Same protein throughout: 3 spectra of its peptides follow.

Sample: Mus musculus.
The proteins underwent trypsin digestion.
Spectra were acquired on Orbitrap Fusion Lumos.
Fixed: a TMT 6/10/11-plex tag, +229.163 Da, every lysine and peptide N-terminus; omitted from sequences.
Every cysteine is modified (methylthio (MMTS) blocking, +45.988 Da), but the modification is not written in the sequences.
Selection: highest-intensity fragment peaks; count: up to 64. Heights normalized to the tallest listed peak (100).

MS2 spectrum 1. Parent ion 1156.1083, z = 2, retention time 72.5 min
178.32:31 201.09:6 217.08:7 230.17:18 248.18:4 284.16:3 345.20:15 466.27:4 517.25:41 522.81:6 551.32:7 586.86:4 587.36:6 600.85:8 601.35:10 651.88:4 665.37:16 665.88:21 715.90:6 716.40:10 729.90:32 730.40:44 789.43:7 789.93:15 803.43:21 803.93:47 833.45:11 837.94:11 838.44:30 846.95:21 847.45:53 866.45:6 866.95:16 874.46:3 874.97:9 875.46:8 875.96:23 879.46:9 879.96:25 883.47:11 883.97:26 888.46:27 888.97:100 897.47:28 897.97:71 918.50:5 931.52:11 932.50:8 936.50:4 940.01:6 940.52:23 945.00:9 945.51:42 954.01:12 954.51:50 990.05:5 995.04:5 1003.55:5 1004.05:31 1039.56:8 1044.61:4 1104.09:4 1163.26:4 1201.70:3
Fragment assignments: 201.09 internal AE; 217.08 y2-H2O; 230.17 cleaved tag; 345.20 b1; 517.25 b3; 665.37 b9²⁺; 665.88 b9²⁺ M+1; 729.90 b10²⁺; 730.40 b10²⁺ M+1; 803.43 b11²⁺; 837.94 b12-H2O²⁺; 846.95 b12²⁺; 888.46 b13-H2O²⁺; 897.47 b13²⁺; 931.52 b5; 945.00 b14-H2O²⁺; 945.51 b14-NH3²⁺; 954.01 b14²⁺; 1003.55 b15²⁺; 1044.61 b6
First choice: DGDGKIGVEEFSTLVAES
Assignment confidence: confident
Other candidates: none

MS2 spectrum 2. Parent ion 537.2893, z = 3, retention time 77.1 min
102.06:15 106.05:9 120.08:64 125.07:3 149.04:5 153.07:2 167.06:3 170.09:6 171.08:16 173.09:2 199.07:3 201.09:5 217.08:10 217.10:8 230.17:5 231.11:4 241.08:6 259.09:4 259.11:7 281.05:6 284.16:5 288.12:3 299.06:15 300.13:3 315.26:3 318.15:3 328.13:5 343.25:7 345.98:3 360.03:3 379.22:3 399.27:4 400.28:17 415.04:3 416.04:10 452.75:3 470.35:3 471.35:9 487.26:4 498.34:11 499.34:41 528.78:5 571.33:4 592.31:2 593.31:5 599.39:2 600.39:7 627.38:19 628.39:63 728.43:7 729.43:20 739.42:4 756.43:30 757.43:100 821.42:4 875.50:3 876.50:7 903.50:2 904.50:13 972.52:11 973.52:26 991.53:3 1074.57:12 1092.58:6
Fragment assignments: 102.06 immonium E; 106.05 y1; 120.08 immonium F; 173.09 internal AE-CO; 201.09 internal AE; 217.08 y2-H2O; 230.17 cleaved tag; 241.08 internal EE-H2O; 259.09 internal EE; 288.12 y3-H2O; 315.26 a1; 343.25 b1; 400.28 b2; 471.35 a3; 499.34 b3; 600.39 a4; 628.39 b4; 729.43 a5; 739.42 b5-H2O; 757.43 b5; 876.50 a6; 904.50 b6; 973.52 b7-H2O; 991.53 b7; 1074.57 b8-H2O; 1092.58 b8
First choice: IGVEEFSTLVAES
Assignment confidence: confident
Other candidates: none

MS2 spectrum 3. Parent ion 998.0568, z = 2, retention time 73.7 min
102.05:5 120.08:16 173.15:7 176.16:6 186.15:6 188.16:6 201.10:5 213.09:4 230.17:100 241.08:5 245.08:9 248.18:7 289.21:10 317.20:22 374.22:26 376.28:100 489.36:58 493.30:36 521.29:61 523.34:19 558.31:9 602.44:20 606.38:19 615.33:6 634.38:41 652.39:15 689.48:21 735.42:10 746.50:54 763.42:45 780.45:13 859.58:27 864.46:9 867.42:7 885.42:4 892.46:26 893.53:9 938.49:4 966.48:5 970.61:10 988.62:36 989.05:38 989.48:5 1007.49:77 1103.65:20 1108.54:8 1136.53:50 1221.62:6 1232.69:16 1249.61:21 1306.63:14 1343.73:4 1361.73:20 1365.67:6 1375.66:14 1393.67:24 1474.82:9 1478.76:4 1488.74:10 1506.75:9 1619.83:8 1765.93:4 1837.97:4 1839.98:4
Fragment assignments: 102.05 immonium E; 120.08 immonium F; 230.17 cleaved tag; 245.08 internal ED; 289.21 a1; 317.20 b1; 374.22 b2; 376.28 y1; 489.36 y2; 493.30 a3; 521.29 b3; 602.44 y3; 606.38 a4; 634.38 b4; 689.48 y4; 735.42 a5; 746.50 y5; 763.42 b5; 859.58 y6; 864.46 a6; 892.46 b6; 970.61 y7-H2O; 988.62 y7; 989.05 precursor-H2O²⁺; 989.48 b7-H2O; 1007.49 b7; 1103.65 y8; 1108.54 a8; 1136.53 b8; 1221.62 a9; 1232.69 y9; 1249.61 b9; 1306.63 b10; 1343.73 y10-H2O; 1361.73 y10; 1365.67 a11; 1375.66 b11-H2O; 1393.67 b11; 1474.82 y11; 1478.76 a12; 1488.74 b12-H2O; 1506.75 b12; 1619.83 b13
First choice: SGFIEEDELGSILK
Assignment confidence: confident
Other candidates: none

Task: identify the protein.
Parvalbumin alpha (Pvalb, P32848).

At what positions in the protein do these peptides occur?
SGFIEEDELGSILK (56-69), DGDGKIGVEEFSTLVAES (93-110), IGVEEFSTLVAES (98-110).

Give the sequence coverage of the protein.
They cover 32 of 110 residues (29%).